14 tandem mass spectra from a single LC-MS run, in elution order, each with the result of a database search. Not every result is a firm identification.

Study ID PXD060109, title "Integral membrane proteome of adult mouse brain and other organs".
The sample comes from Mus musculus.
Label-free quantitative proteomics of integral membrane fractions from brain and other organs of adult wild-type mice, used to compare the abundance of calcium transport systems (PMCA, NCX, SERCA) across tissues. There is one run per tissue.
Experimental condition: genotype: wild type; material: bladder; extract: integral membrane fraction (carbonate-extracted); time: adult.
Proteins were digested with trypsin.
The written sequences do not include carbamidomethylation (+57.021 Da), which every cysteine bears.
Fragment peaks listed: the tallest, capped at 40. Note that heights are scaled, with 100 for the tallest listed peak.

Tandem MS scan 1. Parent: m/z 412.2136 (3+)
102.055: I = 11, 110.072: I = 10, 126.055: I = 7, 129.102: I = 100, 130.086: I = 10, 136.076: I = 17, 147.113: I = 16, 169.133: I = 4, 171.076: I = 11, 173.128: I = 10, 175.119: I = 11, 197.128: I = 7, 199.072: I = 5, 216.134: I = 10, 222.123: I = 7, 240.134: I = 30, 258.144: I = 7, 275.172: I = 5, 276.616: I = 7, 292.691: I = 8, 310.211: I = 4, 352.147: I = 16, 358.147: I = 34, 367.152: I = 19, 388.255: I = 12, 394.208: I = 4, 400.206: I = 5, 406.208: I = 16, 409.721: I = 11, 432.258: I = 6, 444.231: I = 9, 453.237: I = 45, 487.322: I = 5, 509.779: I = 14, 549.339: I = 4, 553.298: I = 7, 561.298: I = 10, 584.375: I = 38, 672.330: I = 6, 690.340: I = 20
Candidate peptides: {"ESLSKEEERK": 0.99}
Share of listed intensity explained: 49% | Measured neutral mass: 1233.619 Da
Ions assigned: 102.055 = a1, 129.102 = y1-18, 130.086 = y1-17, 147.113 = y1, 199.072 = b2-18, 406.208 = parent-18^3, 409.721 = y6^2, 432.258 = y3, 444.231 = y7-18^2, 453.237 = y7^2, 509.779 = y8^2, 553.298 = y9^2, 561.298 = y4, 672.330 = y5-18, 690.340 = y5

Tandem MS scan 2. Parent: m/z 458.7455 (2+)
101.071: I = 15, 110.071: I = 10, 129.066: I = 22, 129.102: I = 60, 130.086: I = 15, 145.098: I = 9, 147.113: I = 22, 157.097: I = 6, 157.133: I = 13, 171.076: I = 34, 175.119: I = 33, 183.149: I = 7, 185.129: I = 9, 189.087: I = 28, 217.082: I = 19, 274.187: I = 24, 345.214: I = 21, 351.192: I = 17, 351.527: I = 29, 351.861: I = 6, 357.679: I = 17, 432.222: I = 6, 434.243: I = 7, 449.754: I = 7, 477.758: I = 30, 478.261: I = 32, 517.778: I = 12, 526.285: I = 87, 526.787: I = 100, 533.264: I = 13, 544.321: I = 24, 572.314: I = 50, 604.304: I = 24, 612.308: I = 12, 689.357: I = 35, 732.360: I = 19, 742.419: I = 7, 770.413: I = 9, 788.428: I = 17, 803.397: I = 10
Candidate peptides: {"LAQATQER": 0.99}
Share of listed intensity explained: 17% | Measured neutral mass: 915.476 Da
Ions assigned: 101.071 = Imm-Q, 157.133 = a2, 175.119 = y1, 185.129 = b2, 357.679 = y6-18^2, 432.222 = y3, 533.264 = y4, 604.304 = y5, 732.360 = y6, 803.397 = y7

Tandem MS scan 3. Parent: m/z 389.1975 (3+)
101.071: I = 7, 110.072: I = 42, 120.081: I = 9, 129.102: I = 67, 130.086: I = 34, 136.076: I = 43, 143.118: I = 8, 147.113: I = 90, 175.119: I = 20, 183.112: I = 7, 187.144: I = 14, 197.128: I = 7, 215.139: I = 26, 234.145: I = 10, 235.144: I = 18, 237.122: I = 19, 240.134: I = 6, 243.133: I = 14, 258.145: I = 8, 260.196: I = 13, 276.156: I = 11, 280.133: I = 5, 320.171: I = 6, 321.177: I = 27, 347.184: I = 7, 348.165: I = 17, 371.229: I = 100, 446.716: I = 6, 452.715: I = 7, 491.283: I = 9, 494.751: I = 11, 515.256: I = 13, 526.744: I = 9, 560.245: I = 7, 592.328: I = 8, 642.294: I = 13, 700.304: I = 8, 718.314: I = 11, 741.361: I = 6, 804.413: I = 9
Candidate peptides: {"LGSDEKEIM[+15.9949]K": 0.80, "LSVTNM[+15.9949]EDLK": 0.05}
The fragments do not clearly separate these candidates.
Measured neutral mass: 1164.571 Da
Ions assigned, assuming the first: 129.102 = y1-18, 130.086 = y1-17, 143.118 = a2, 147.113 = y1, 240.134 = b3-18, 258.145 = b3, 371.229 = internal KEI, 494.751 = y9-64^2, 526.744 = y9^2

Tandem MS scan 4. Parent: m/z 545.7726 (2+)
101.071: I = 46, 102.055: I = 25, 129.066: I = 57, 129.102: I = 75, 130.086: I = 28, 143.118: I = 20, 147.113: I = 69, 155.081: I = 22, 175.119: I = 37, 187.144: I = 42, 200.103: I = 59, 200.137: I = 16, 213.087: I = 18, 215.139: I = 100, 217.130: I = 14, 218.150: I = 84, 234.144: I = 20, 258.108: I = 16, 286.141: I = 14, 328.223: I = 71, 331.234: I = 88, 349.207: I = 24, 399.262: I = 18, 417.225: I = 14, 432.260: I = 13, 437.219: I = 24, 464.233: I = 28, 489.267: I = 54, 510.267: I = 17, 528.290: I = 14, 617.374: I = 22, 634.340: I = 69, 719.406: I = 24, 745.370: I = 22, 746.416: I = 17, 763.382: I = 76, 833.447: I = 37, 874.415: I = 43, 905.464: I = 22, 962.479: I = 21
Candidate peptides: {"GAAQEGLDTTK": 0.99}
Share of listed intensity explained: 46% | Measured neutral mass: 1089.531 Da
Ions assigned: 101.071 = a2, 102.055 = Imm-E, 129.066 = b2, 129.102 = y1-18, 130.086 = y1-17, 147.113 = y1, 200.103 = b3, 286.141 = internal GLD, 349.207 = y3, 437.219 = y8-18^2, 464.233 = y4, 634.340 = y6, 745.370 = y7-18, 763.382 = y7, 874.415 = y8-17, 962.479 = y9

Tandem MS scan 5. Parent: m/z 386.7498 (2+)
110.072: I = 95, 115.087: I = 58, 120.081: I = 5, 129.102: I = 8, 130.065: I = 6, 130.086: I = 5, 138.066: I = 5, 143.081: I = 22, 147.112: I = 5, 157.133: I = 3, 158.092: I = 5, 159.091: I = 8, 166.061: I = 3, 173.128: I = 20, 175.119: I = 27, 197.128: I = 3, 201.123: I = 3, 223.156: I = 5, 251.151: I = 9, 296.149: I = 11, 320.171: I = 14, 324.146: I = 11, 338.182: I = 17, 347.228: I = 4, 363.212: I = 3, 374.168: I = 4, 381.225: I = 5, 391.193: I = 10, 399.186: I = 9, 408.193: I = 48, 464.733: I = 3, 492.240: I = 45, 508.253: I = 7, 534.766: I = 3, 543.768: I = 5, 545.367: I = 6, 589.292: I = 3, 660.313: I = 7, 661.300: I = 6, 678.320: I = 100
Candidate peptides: {"VQVVSIK": 0.80, "LGGVVSIK": 0.05}
The fragments do not clearly separate these candidates.
Measured neutral mass: 771.485 Da
Ions assigned, assuming the first: 129.102 = y1-18, 130.086 = y1-17, 147.112 = y1, 347.228 = y3, 545.367 = y5

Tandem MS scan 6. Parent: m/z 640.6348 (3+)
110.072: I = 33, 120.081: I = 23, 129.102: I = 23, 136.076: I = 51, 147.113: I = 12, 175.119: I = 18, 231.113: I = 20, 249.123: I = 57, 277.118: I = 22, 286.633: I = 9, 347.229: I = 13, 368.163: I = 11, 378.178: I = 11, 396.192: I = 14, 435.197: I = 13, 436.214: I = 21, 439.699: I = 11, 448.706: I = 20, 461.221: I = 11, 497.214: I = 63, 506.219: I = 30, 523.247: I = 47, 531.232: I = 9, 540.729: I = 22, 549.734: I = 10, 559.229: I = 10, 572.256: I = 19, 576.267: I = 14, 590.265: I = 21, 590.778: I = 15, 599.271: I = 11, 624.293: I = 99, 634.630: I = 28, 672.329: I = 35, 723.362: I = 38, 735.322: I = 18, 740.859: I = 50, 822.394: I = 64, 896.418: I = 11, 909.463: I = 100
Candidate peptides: {"EFYHYRDSVVTSSSSR": 0.99}
Share of listed intensity explained: 83% | Measured neutral mass: 1918.883 Da
Ions assigned: 110.072 = Imm-H, 120.081 = Imm-F, 136.076 = Imm-Y, 175.119 = y1, 249.123 = a2, 277.118 = b2, 435.197 = internal YRD, 436.214 = y4, 439.699 = b6-18^2, 448.706 = b6^2, 497.214 = b7-18^2, 506.219 = b7^2, 523.247 = y5, 540.729 = b8-18^2, 549.734 = b8^2, 559.229 = b4-18, 572.256 = internal HYRD, 590.265 = b9-18^2, 599.271 = b9^2, 624.293 = y6, 634.630 = parent-18^3, 672.329 = y12^2, 723.362 = y7, 740.859 = y13^2, 822.394 = y14^2, 909.463 = y9

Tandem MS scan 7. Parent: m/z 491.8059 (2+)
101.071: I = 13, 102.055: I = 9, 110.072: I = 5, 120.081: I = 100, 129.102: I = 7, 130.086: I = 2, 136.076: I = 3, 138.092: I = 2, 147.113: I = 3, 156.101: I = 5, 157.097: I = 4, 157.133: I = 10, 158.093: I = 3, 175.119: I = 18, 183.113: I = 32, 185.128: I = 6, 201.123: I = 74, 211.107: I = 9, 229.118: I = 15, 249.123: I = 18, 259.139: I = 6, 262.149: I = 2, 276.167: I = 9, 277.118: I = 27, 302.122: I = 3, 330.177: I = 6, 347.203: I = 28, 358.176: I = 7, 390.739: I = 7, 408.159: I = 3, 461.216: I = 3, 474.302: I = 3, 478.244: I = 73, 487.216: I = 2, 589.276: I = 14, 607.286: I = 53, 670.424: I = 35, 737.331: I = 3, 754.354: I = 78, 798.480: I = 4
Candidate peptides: {"ALQPVLVSR": 0.90}
Share of listed intensity explained: 14% | Measured neutral mass: 981.597 Da
Ions assigned: 101.071 = Imm-Q, 157.133 = a2, 158.093 = y1-17, 175.119 = y1, 185.128 = b2, 262.149 = y2, 390.739 = y7-18^2, 474.302 = y4, 670.424 = y6, 798.480 = y7

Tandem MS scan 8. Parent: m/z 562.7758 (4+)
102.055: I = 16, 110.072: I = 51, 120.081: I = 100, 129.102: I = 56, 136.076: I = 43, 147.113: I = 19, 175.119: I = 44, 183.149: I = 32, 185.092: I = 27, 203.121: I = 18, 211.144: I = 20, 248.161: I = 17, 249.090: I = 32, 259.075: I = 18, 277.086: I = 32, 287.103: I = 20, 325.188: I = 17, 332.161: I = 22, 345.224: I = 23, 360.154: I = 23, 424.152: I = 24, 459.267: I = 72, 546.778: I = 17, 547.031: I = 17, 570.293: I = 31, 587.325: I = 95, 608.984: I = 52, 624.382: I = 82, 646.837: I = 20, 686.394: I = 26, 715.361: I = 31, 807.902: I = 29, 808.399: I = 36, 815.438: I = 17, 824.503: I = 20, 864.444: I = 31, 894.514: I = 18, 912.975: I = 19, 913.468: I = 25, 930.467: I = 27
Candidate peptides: {"M[+15.9949]EFPLNAHFSKDEVQNAVR": 0.99}
Share of listed intensity explained: 72% | Measured neutral mass: 2247.074 Da
Ions assigned: 102.055 = Imm-E, 110.072 = Imm-H, 120.081 = Imm-F, 175.119 = y1, 183.149 = internal PL-28, 211.144 = internal PL, 249.090 = a2, 259.075 = b2-18, 277.086 = b2, 325.188 = internal PLN, 345.224 = y3, 360.154 = b3-64, 424.152 = b3, 459.267 = y4, 546.778 = parent-64^4, 547.031 = parent-64^4 iso1, 570.293 = y5-17, 587.325 = y5, 608.984 = y16^3, 646.837 = y11^2, 686.394 = y6, 715.361 = y12^2, 807.902 = y14^2, 808.399 = y14^2 iso1, 815.438 = y7, 864.444 = y15^2, 912.975 = y16^2, 930.467 = y8

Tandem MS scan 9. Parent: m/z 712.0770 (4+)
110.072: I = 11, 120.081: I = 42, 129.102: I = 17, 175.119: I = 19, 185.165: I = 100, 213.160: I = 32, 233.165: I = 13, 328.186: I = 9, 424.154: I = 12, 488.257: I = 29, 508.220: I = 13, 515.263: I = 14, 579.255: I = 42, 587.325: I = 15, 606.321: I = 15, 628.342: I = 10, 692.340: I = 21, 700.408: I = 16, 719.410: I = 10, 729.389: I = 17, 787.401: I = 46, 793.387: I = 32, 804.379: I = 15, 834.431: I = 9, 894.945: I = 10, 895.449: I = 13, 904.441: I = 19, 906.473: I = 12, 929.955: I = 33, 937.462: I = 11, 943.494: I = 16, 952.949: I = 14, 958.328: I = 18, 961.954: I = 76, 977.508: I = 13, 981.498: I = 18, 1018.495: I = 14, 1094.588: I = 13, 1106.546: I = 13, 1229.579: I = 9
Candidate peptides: {"SNTHDDCQVTNPSTGHLFDLSSLSGR": 0.90}
Share of listed intensity explained: 26% | Measured neutral mass: 2844.279 Da
Ions assigned: 110.072 = Imm-H, 120.081 = Imm-F, 175.119 = y1, 606.321 = y6, 719.410 = y7, 787.401 = y15^2, 834.431 = y8, 894.945 = y17^2, 895.449 = y17^2 iso1, 958.328 = b8, 981.498 = y9, 1094.588 = y10
Probable second peptide in the scan: VIDSLEDEKEALTLAM[+15.9949]ADR, 3+, precursor 712.36. Ions: 213.160 = b2, 328.186 = b3, 508.220 = y4, 579.255 = y5, 692.340 = y6, 793.387 = y7, 906.473 = y8, 977.508 = y9, 1106.546 = y10

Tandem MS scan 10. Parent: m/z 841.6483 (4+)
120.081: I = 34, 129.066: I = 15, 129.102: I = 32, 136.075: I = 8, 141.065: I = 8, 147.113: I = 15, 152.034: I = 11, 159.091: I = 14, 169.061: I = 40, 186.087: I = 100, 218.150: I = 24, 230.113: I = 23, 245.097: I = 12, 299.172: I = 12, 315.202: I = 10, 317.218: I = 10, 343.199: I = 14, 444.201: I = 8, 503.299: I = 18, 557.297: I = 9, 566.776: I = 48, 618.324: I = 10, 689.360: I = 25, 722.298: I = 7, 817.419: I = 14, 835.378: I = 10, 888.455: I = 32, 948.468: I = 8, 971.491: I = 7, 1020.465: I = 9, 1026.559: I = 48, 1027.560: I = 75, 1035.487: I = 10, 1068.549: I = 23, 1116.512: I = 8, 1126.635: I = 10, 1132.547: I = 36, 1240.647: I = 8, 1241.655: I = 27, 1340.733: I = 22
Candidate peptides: {"GQLSDDEKFLFVDKNFM[+15.9949]NSPM[+15.9949]AQADWVAK": 0.90}
Share of listed intensity explained: 64% | Measured neutral mass: 3362.564 Da
Ions assigned: 120.081 = Imm-F, 129.102 = y1-18, 147.113 = y1, 159.091 = Imm-W, 169.061 = b2-17, 186.087 = b2, 218.150 = y2, 245.097 = internal PM[+15.9949], 299.172 = b3, 317.218 = y3, 343.199 = internal VDK, 503.299 = y4, 566.776 = y10^2, 618.324 = y5, 689.360 = y6, 817.419 = y7, 888.455 = y8, 971.491 = y9-64, 1020.465 = b9, 1035.487 = y9, 1068.549 = y10-64, 1116.512 = b19^2, 1132.547 = y10

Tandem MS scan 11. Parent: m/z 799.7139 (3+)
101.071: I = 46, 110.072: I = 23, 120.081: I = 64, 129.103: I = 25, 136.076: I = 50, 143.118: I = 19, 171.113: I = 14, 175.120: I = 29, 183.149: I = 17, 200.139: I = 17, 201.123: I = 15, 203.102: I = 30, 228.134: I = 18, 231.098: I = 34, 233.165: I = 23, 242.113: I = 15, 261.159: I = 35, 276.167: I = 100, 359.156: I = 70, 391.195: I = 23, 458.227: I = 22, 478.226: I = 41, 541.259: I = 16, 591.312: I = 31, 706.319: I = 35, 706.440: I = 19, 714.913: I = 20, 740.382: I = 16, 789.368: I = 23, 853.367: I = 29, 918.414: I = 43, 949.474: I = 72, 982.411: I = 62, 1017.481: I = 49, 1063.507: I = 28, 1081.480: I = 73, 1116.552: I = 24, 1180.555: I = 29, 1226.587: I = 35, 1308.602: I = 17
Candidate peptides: {"TEQVTFGGPTAQVVEM[+15.9949]DLSDTR": 0.99}
Share of listed intensity explained: 67% | Measured neutral mass: 2396.120 Da
Ions assigned: 101.071 = Imm-Q, 120.081 = Imm-F, 175.120 = y1, 200.139 = internal QV-28, 201.123 = internal VT, 203.102 = a2, 228.134 = internal QV, 231.098 = b2, 276.167 = y2, 359.156 = b3, 391.195 = y3, 458.227 = b4, 478.226 = y4, 541.259 = b5-18, 591.312 = y5, 789.368 = y14^2, 853.367 = y7, 918.414 = y8-64, 982.411 = y8, 1017.481 = y9-64, 1081.480 = y9, 1116.552 = y10-64, 1180.555 = y10, 1308.602 = y11

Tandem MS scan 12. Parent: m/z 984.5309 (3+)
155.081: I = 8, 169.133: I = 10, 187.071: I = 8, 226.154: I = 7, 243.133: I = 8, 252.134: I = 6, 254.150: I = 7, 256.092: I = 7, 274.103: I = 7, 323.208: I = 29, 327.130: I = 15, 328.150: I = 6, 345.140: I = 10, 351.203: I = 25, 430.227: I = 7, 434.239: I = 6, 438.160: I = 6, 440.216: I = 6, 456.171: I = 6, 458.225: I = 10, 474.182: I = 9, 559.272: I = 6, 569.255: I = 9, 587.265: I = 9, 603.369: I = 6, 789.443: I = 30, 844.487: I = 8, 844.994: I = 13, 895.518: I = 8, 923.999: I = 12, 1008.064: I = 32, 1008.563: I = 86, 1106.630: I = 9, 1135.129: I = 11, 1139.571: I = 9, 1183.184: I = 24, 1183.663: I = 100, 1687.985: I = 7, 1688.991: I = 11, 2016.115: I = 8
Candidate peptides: {"GESALEPGPVPETPAGGPVHAVTVVTLLEK": 0.90}
Share of listed intensity explained: 36% | Measured neutral mass: 2950.571 Da
Ions assigned: 187.071 = b2, 252.134 = internal PGP, 254.150 = internal GPV, 256.092 = b3-18, 274.103 = b3, 327.130 = b4-18, 328.150 = internal PET, 345.140 = b4, 351.203 = internal PGPV, 430.227 = a5, 440.216 = b5-18, 458.225 = b5, 559.272 = a6, 569.255 = b6-18, 587.265 = b6, 603.369 = y5, 844.487 = y17^2, 844.994 = y17^2 iso1, 1008.064 = y20^2, 1687.985 = y17, 1688.991 = y17 iso1

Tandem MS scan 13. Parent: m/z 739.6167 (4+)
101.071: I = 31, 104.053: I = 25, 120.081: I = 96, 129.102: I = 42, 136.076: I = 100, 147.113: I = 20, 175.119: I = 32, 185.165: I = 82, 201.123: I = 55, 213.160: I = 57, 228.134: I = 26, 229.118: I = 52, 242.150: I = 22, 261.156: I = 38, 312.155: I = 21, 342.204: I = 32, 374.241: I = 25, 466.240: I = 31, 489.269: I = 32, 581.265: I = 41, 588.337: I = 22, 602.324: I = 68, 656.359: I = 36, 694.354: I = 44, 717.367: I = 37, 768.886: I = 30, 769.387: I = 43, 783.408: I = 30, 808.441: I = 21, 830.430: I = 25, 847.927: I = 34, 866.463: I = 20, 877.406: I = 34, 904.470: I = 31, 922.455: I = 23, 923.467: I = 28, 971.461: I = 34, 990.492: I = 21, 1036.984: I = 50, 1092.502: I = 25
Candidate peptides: {"VLESINVQMDENTLHEILCEVDLNK": 0.99}
Share of listed intensity explained: 57% | Measured neutral mass: 2954.438 Da
Ions assigned: 101.071 = Imm-Q, 104.053 = Imm-M, 129.102 = y1-18, 147.113 = y1, 185.165 = a2, 201.123 = internal SI, 213.160 = b2, 228.134 = internal IN, 229.118 = internal EV, 261.156 = y2, 342.204 = b3, 374.241 = y3, 466.240 = internal NTLH, 489.269 = y4, 588.337 = y5, 656.359 = b6, 717.367 = y6, 783.408 = y13-18^2, 866.463 = b8-17, 877.406 = y7, 971.461 = y16^2, 990.492 = y8, 1036.984 = y17^2, 1092.502 = y18-17^2

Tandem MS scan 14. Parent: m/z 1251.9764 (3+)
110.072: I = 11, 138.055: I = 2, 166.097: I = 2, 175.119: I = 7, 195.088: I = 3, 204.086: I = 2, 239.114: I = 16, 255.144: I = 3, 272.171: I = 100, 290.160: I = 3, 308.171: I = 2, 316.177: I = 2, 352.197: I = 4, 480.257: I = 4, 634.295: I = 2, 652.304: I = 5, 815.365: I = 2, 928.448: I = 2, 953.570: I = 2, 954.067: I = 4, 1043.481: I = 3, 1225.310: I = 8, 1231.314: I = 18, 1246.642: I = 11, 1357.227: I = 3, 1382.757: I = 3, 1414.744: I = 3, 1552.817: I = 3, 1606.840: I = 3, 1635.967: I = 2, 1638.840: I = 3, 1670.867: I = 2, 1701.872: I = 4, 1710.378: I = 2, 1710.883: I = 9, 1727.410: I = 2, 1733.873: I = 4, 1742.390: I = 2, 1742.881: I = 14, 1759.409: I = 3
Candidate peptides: {"HTIQGDYIDTM[+15.9949]EEIADLVGVRPNILPLVFTDPR": 0.90}
Share of listed intensity explained: 60% | Measured neutral mass: 3752.907 Da
Ions assigned: 110.072 = Imm-H, 175.119 = y1, 239.114 = b2, 255.144 = y2-17, 272.171 = y2, 352.197 = b3, 480.257 = b4, 634.295 = b6-18, 652.304 = b6, 815.365 = b7, 928.448 = b8, 953.570 = y17^2, 954.067 = y17^2 iso1, 1043.481 = b9, 1701.872 = y30^2